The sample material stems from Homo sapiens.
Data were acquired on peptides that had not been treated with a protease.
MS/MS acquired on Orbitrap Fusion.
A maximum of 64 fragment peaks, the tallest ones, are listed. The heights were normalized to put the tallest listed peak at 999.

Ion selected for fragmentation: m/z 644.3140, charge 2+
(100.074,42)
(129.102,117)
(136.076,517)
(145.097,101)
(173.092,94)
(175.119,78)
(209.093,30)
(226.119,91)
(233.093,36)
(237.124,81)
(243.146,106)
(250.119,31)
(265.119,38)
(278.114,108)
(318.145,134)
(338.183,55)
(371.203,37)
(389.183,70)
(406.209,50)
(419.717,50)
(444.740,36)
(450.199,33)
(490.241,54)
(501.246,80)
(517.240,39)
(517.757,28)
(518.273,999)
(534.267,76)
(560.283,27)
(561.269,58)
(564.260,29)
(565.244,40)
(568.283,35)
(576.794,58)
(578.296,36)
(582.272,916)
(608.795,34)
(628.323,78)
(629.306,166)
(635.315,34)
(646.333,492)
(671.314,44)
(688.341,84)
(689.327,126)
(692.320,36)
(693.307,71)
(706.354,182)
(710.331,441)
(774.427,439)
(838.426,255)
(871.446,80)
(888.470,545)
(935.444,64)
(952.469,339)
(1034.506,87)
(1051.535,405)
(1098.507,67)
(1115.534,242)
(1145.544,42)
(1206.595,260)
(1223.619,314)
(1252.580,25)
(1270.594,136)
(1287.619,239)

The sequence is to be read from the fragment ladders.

Neutral precursor mass: 1286.613 Da, from m/z 644.3140 at charge 2+.

y ladder as read from the C-terminus, with water plus a proton (19.018) as the base:
y1 175.119: +156.101 = R
y2 338.183: +163.064 = Y
y4 582.272: +244.089 = perhaps D + E, or M(+15.99) + P (order unknown)
y5 710.331: +128.059 = Q
y6 838.426: +128.095 = K
y7 952.469: +114.043 = N
y8 1115.534: +163.065 = Y
Remaining mass between the last y ion and MH+: 172.09 = perhaps A + T (order unknown)

Series: b; read from: N-terminus; start: a proton (1.007):
b2 173.092: +172.085 = perhaps A + T (order unknown)
b4 450.199: +277.107 = perhaps N + Y (order unknown)
b5 578.296: +128.097 = K
b6 706.354: +128.058 = Q

Together the steps give <gap 172.085>YNKQ<gap 244.089>YR, with each open stretch written as its mass.

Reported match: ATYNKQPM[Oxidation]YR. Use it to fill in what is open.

172.085 = AT (calculated 172.085)
244.089 = PM[Oxidation] (calculated 244.088)
Whole peptide: calculated 1286.608 Da, measured 1286.613.

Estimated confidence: 0.99
What each peak is: 136.076 = immonium Y; 145.097 = a2; 173.092 = b2; 175.119 = y1; 226.119 = internal QP; 237.124 = internal TY-CO; 243.146 = internal NK; 250.119 = internal YN-CO; 265.119 = internal TY; 278.114 = internal YN; 318.145 = b3-H2O; 338.183 = y2; 371.203 = internal NKQ; 406.209 = internal YNK; 419.717 = y6^2+; 450.199 = b4; 501.246 = internal KQPM[Oxidation]; 518.273 = y4-CH4SO; 534.267 = internal YNKQ; 560.283 = b5-H2O; 561.269 = b5-NH3; 564.260 = y4-H2O; 565.244 = y4-NH3; 576.794 = y9-CH4SO^2+; 578.296 = b5; 582.272 = y4; 608.795 = y9^2+; 646.333 = y5-CH4SO; 688.341 = b6-H2O; 689.327 = b6-NH3; 693.307 = y5-NH3; 706.354 = b6; 710.331 = y5; 774.427 = y6-CH4SO; 838.426 = y6; 888.470 = y7-CH4SO; 935.444 = y7-NH3; 952.469 = y7; 1051.535 = y8-CH4SO; 1098.507 = y8-NH3; 1115.534 = y8; 1287.619 = precursor